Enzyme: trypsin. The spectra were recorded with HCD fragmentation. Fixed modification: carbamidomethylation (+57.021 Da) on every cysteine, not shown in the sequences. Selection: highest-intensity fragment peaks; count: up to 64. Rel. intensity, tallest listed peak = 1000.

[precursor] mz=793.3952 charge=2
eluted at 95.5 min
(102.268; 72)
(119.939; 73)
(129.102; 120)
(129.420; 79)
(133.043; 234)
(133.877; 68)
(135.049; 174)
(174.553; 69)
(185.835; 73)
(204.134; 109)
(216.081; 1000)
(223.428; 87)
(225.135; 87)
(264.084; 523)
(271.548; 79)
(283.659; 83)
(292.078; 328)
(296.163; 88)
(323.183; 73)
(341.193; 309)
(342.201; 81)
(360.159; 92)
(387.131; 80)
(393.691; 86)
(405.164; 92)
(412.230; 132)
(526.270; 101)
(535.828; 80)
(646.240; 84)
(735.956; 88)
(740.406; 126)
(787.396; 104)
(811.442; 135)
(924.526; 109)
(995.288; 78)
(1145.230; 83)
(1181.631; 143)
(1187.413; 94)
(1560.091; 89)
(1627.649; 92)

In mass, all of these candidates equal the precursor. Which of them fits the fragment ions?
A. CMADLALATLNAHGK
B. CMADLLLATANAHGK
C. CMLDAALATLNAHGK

C, that is, CMLDAALATLNAHGK.

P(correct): 0.99
Annotation: 129.102 (y1-18), 133.043 (a1), 204.134 (y2), 264.084 (a2), 292.078 (b2), 323.183 (y3-18), 341.193 (y3), 360.159 (internal MLD), 405.164 (b3), 412.230 (y4), 526.270 (y5), 740.406 (y7), 811.442 (y8), 924.526 (y9), 1181.631 (y12)